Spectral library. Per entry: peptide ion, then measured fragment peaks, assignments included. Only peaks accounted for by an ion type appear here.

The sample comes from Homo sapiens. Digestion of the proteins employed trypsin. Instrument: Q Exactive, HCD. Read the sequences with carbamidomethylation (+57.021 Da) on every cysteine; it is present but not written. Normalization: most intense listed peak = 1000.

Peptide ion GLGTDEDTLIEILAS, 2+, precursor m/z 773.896
- 143.117; 319 (a2)
- 157.133; 264 (int LA-CO)
- 159.075; 250 (y2-H2O)
- 171.112; 223 (b2)
- 177.086; 329 (y2)
- 185.127; 298 (int LA)
- 187.142; 196 (int TL-CO)
- 197.127; 128 (int TL-H2O)
- 199.179; 254 (int LI-CO)
- 215.138; 403 (int TL)
- 227.173; 203 (int LI)
- 228.133; 159 (b3)
- 243.133; 490 (int IE)
- 272.159; 164 (y3-H2O)
- 356.216; 176 (int LIE)
- 387.188; 96 (int LGTD)
- 555.236; 105 (b6-H2O)
- 573.252; 119 (b6)
- 670.261; 105 (b7-H2O)
- 688.279; 150 (b7)
- 771.303; 231 (b8-H2O)
- 789.324; 150 (b8)
- 874.416; 139 (a9)
- 884.399; 482 (b9-H2O)
- 902.405; 692 (b9)
- 997.475; 303 (b10-H2O)
- 1015.490; 451 (b10)
- 1116.538; 117 (a11)
- 1126.520; 568 (b11-H2O)
- 1144.530; 1000 (b11)
- 1239.594; 126 (b12-H2O)
- 1257.620; 109 (b12)
- 1258.627; 113 (b12 iso1)
Match probability: 0.99